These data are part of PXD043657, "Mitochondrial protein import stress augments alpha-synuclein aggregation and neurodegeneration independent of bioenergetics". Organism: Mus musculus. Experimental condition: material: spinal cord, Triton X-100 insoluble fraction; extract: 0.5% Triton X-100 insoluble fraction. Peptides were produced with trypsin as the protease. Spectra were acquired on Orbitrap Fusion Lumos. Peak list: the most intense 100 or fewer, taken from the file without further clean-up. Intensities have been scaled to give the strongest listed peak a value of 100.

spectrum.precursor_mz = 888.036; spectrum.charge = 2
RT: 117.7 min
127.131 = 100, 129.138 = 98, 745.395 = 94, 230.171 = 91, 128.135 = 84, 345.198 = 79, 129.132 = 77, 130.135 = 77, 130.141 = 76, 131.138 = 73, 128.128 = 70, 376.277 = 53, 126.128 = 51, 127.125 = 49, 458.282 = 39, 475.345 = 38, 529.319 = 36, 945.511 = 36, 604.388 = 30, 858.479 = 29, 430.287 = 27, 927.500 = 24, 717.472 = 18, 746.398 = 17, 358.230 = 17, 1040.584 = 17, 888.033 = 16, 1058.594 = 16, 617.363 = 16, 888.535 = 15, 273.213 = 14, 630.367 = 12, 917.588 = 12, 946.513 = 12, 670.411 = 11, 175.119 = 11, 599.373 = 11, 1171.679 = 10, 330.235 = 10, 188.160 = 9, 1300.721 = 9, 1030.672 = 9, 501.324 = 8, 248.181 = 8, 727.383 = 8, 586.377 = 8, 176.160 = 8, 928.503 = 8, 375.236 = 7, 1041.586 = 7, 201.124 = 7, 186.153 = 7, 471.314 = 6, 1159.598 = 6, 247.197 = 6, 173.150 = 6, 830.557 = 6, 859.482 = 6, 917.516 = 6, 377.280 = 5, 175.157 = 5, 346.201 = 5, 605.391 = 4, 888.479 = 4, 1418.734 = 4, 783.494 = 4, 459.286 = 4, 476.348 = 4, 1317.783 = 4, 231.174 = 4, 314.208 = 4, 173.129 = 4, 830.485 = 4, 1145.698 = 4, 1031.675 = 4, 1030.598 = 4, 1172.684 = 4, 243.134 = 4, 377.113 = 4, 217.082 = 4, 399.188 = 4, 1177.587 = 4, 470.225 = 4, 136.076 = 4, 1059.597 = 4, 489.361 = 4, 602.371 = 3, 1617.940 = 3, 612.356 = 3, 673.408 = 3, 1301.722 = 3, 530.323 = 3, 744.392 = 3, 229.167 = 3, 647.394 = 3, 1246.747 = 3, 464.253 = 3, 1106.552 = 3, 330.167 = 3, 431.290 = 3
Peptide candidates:
#1 [TMT6plex]-DLATDLSLIEVK[TMT6plex], probability 0.99
Chemical formula: C74[13C]8H141N15[15N]2O25
Theoretical neutral mass: 1774.0494 Da
Bonds covered: 11 of 11
Taxon: Mus musculus
Residues the ladder does not order: none
Assignments:
mz,ion
126.13,reporter
127.13,reporter
127.13,reporter
128.13,reporter
128.14,reporter
129.13,reporter
129.14,reporter
130.14,reporter
130.14,reporter
131.14,reporter
173.13,int LS-CO
201.12,int LS
217.08,int TD
230.17,intact tag
231.17,intact tag iso1
243.13,int IE
314.21,int LSL
330.17,int TDL
345.20,b1
346.20,b1 iso1
376.28,y1
377.28,y1 iso1
430.29,a2
431.29,a2 iso1
458.28,b2
459.29,b2 iso1
475.35,y2
476.35,y2 iso1
501.32,a3
529.32,b3
530.32,b3 iso1
586.38,y3-H2O
602.37,a4
604.39,y3
605.39,y3 iso1
612.36,b4-H2O
630.37,b4
717.47,y4
727.38,b5-H2O
745.40,b5
746.40,b5 iso1
830.49,a6
830.56,y5
858.48,b6
859.48,b6 iso1
888.03,prec^2
888.54,prec^2 iso1
917.52,a7
917.59,y6
927.50,b7-H2O
928.50,b7-H2O iso1
945.51,b7
946.51,b7 iso1
1030.60,a8
1030.67,y7
1031.68,y7 iso1
1040.58,b8-H2O
1041.59,b8-H2O iso1
1058.59,b8
1059.60,b8 iso1
1145.70,y8
1171.68,b9
1172.68,b9 iso1
1246.75,y9
1300.72,b10
1301.72,b10 iso1
1317.78,y10
Likely co-fragmented peptide: [TMT6plex]-QLQALTC[Carbamidomethyl]DLESLR (2+, m/z 888.48): y1 175.12, y3 375.24, b2 471.31, b3 599.37, y5 617.36, b4 670.41, b5 783.49, y9 1106.55, b8 1159.60, y10 1177.59, y12 1418.73